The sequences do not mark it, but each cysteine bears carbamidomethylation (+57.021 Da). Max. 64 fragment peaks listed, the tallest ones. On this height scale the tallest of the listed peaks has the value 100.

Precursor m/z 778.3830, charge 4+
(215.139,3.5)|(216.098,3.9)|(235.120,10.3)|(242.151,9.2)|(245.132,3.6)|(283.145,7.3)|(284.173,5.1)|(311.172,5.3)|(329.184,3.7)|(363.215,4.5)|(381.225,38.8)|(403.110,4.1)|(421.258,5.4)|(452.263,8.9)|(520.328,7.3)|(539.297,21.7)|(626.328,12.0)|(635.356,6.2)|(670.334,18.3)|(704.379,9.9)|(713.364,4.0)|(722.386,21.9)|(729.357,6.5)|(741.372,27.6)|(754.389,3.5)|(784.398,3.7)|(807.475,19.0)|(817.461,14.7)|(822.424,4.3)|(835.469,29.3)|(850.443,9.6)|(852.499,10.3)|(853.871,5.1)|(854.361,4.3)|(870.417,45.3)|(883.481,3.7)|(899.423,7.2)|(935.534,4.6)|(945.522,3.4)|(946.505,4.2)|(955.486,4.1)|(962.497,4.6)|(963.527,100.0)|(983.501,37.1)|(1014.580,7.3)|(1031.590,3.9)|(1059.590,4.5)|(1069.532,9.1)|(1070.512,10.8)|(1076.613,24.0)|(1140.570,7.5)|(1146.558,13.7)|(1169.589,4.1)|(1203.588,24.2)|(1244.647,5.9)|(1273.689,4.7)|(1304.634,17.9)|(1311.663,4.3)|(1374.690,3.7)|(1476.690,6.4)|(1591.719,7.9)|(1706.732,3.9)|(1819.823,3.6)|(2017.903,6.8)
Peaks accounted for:
mz,ion
284.173,y2 +HK
381.225,y3 +P
452.263,y4 +A
539.297,y5 +S
670.334,y6 +M
741.372,y7 +A
870.417,y8 +E
983.501,y9 +I
1146.558,y10 +Y
1203.588,y11 +G
1304.634,y12 +T
1476.690,y14 +GD
1591.719,y15 +D
1706.732,y16 +D
853.871,y16(2+)
1819.823,y17 +I
421.258,b4
520.328,b5 +V
635.356,b6 +D
722.386,b7 +S
835.469,b8 +L
963.527,b9 +Q
1076.613,b10 +I
363.215,y3-H2O
2017.903,y19-NH3
704.379,b7-H2O
817.461,b8-H2O
945.522,b9-H2O
946.505,b9-NH3
1059.590,b10-NH3
1273.689,b12-H2O
807.475,a8
935.534,a9
216.098,int QS
235.120,int PH
242.151,int LQ
311.172,int SLQ-H2O
329.184,int SLQ
403.110,int DDGD
Suggested sequence: IGLHVDSLQIQSIDDGDTGYIEAMSAPHK
Reliability: 99%
Molecular formula: C134H212N36O47S | Calculated mass: 3109.5026 Da | Mass error: +0.1 ppm | Share of listed intensity explained: 80% | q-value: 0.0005 | Neutral mass: 3109.503 Da | Order not shown by the fragments: I1-H4, Q11-S12, G16-D17, H28-K29

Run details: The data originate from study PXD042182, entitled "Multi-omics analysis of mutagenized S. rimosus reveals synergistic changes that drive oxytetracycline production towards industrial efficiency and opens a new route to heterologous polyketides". Species sampled: Streptomyces rimosus subsp. rimosus. Protein digestion was performed with trypsin. Recorded on Q Exactive HF. Peaks come from MaxQuant's processed lists, in which most multiply charged fragments are given as 1+.